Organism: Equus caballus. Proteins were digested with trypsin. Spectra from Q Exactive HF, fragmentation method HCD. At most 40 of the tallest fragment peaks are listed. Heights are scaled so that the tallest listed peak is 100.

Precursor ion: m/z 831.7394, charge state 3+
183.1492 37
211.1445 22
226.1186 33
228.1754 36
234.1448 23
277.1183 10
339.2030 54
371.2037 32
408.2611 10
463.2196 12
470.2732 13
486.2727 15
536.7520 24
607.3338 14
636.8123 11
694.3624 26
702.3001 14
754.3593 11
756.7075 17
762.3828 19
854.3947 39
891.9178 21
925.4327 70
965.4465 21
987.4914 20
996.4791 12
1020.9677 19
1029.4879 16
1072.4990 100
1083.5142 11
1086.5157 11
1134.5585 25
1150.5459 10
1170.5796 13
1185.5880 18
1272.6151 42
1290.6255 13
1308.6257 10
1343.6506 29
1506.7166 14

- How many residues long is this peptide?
  22 residues in total.

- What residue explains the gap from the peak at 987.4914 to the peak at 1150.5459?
  gap=163.0545; residue=tyrosine (Y); residue mass=163.0633

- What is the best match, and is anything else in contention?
  #1 GPAPLQFFEYASIFAC(cam)SHVHSK (99%)

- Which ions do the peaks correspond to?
  183.15 internal PL-CO, 211.14 internal PL, 226.12 b3, 234.14 y2, 277.12 internal FE, 339.20 internal PLQ, 371.20 y3, 463.22 y8++, 470.27 y4, 486.27 internal PLQF, 536.75 y9++, 607.33 y5, 636.81 y11++, 694.36 y6, 762.38 internal PLQFFE, 854.39 y7, 891.92 y15++, 925.43 y8, 965.45 y16++, 987.49 b9, 1020.97 y17-NH3++, 1029.49 y17++, 1072.50 y9, 1134.56 y19++, 1150.55 b10, 1185.59 y10, 1272.62 y11, 1290.63 b12-H2O, 1308.63 b12, 1343.65 y12, 1506.72 y13

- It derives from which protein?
  Metalloproteinase inhibitor 2 (A0A3Q2H3B8), residues 69 to 90.

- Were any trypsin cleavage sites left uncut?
  Missed sites: 0.